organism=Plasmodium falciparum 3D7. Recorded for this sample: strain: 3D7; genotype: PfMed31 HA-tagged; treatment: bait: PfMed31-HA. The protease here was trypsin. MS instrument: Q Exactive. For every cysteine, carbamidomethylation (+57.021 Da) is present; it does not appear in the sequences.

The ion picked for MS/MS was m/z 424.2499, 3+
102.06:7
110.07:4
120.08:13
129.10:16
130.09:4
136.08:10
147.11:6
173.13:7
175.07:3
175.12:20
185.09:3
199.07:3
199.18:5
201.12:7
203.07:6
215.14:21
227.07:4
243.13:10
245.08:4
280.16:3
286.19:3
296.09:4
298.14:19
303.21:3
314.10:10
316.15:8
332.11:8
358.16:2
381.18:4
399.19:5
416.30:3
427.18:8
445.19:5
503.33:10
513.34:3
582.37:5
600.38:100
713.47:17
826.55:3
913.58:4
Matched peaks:
175.12  y1 +R
303.21  y2 +K
416.30  y3 +L
503.33  y4 +S
600.38  y5 +P
713.47  y6 +L
826.55  y7 +L
913.58  y8 +S
243.13  b2 +IE
358.16  b3 +N(deam)
445.19  b4 +S
286.19  y2-NH3
582.37  y5-H2O
427.18  b4-H2O
215.14  a2
173.13  SL-CO internal
175.07  N(deam)S-CO internal
185.09  PS internal
201.12  SL internal
203.07  N(deam)S internal
227.07  EN(deam)-H2O internal
245.08  EN(deam) internal
298.14  N(deam)SL-H2O internal
314.10  EN(deam)S-H2O internal
316.15  N(deam)SL internal
332.11  EN(deam)S internal
102.06  Imm-E
Assignment: IEN(deam)SLLPSLKR - 99%
Modifications: deamidation on N3; Molecular formula: C56H99N15O18; Matched intensity: 79%; Cleavages seen: 9 of 10; Protein: 60S ribosomal protein L38 (PF3D7_1130100, Q8II62); Neutral mass: 1269.728 Da; Residues the ladder does not order: I1-E2